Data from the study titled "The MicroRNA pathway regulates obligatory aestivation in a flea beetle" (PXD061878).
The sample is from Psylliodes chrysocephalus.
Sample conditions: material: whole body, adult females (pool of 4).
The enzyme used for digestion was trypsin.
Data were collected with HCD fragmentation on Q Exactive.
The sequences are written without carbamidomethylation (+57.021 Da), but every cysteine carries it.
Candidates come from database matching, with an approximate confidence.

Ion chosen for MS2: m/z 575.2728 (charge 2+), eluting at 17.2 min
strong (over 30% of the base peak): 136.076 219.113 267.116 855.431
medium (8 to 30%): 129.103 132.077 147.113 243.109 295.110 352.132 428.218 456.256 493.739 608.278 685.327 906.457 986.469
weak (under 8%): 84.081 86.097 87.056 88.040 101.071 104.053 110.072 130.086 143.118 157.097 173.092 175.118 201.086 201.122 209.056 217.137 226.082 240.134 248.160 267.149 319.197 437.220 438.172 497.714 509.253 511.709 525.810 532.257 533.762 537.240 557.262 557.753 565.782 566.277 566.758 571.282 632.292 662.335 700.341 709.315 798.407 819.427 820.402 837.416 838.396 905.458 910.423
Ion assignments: 147.113 -> y1 +K, 248.160 -> y2 +T, 319.197 -> y3 +A, 456.256 -> y4 +H, 571.282 -> y5 +D, 685.327 -> y6 +N, 798.407 -> y7 +L, 855.431 -> y8 +G, 428.218 -> y8(2+), 986.469 -> y9 +M, 493.739 -> y9(2+), 295.110 -> b2 +YM, 352.132 -> b3 +G, 129.103 -> y1-18, 130.086 -> y1-17, 837.416 -> y8-18, 838.396 -> y8-17, 267.116 -> a2, 566.758 -> prec-17(2+), 173.092 -> internal-AT, 438.172 -> internal-NDHA, 84.081 -> K-17 immonium, 86.097 -> L/I immonium, 87.056 -> N immonium, 88.040 -> D immonium, 104.053 -> M immonium, 110.072 -> H immonium, 136.076 -> Y immonium
Leading candidate: YMGLNDHATK [0.99]
Mods: none
Theoretical neutral mass: 1148.5284 Da
Error: +2.3 ppm
Backbone bonds with an ion: 9 of 9
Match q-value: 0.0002
Protein match: Isocitrate dehydrogenase [NAD] subunit, mitochondrial (PSYICH_LOCUS1869, A0A9P0CB02)
Species: Psylliodes chrysocephalus
Neutral mass: 1148.531 Da